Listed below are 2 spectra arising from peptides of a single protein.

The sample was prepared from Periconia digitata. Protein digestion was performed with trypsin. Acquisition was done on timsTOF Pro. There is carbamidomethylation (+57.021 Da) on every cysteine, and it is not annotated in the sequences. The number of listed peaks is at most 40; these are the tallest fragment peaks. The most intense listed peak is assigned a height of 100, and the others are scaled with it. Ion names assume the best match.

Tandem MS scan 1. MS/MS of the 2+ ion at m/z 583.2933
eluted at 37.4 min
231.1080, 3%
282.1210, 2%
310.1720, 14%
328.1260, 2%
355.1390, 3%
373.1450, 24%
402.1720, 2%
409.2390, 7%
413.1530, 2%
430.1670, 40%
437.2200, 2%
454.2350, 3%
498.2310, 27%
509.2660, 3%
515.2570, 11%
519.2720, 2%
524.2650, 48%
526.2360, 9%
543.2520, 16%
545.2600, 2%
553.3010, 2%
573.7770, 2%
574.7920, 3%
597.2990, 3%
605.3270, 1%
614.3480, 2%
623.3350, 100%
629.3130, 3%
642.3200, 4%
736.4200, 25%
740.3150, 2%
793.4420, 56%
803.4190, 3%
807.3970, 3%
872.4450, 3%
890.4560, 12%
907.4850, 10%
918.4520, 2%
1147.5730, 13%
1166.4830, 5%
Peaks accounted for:
mz,ion
310.1720,y(2)
409.2390,y(3)
524.2650,y(4)
623.3350,y(5)
736.4200,y(6)
793.4420,y(7)
907.4850,y(8)
373.1450,b(3)
430.1670,b(4)
543.2520,b(5)
642.3200,b(6)
605.3270,y(5)-H2O
890.4560,y(8)-NH3
519.2720,y(9)-NH3²⁺
355.1390,b(3)-H2O
413.1530,b(4)-NH3
526.2360,b(5)-NH3
740.3150,b(7)-NH3
231.1080,a(2)
402.1720,a(4)
515.2570,a(5)
574.7920,precursor-NH3²⁺
Likeliest peptide: (-17.03)-QFNGLVDVYK (secure)

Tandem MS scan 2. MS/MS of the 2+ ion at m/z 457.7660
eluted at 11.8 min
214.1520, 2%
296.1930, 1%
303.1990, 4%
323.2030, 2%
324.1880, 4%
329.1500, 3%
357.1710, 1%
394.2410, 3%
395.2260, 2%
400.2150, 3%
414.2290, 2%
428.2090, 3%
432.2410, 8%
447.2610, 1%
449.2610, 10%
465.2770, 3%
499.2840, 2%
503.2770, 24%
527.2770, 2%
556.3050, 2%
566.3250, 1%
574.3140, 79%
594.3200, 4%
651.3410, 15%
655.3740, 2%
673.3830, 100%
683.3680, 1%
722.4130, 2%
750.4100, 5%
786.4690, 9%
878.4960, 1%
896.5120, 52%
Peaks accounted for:
mz,ion
303.1990,y(3)
432.2410,y(4)
503.2770,y(5)
574.3140,y(6)
673.3830,y(7)
786.4690,y(8)
414.2290,y(4)-H2O
556.3050,y(6)-H2O
655.3740,y(7)-H2O
323.2030,b(3)-H2O
324.1880,b(3)-NH3
394.2410,b(4)-H2O
395.2260,b(4)-NH3
465.2770,b(5)-H2O
594.3200,b(6)-H2O
651.3410,b(7)-H2O
750.4100,b(8)-H2O
214.1520,a(2)
357.1710,internal AEGV
Likeliest peptide: QIVAAEGVK (secure)

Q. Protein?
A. ADP/ATP translocase (PDIGIT_LOCUS3987, A0A9W4U8G7).

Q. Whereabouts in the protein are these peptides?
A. QFNGLVDVYK (161-170), QIVAAEGVK (266-274).

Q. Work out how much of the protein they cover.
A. Coverage: 19 of 310 residues, 6%.